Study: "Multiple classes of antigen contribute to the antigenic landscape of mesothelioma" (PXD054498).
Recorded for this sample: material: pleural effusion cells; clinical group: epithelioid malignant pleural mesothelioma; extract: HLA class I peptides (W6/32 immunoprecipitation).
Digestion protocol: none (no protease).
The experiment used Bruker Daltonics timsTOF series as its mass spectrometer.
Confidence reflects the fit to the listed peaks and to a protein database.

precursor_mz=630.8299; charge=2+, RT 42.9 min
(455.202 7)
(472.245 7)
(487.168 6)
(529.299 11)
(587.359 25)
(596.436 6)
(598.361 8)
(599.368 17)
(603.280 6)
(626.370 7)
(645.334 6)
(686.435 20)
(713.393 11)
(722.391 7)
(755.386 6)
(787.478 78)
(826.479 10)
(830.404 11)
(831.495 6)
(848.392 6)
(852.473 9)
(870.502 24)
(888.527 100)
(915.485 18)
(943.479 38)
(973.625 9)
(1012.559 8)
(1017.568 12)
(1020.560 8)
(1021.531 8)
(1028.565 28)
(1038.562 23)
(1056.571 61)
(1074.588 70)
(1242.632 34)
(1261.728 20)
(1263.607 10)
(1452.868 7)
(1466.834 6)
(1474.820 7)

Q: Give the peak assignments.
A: 587.359 [y4], 686.435 [y5 +V], 787.478 [y6 +T], 888.527 [y7 +T], 1017.568 [y8 +E], 1074.588 [y9 +G], 830.404 [b8], 943.479 [b9 +L], 472.245 [b9++], 1056.571 [b10 +L], 1038.562 [b10-H2O], 915.485 [a9], 1028.565 [a10]

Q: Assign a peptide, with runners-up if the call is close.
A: {"GEGETTVRLLW": 0.99}

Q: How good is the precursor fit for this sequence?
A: The mass error is -4.6 ppm, as the calculated m/z is 630.8328.

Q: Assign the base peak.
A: The peak at m/z 888.527 is the ion y7, which here means the last 7 residues (TTVRLLW), charge 1+.

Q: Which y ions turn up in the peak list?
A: y4, y5, y6, y7, y8 and y9.

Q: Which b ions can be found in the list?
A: b8, b9 and b10.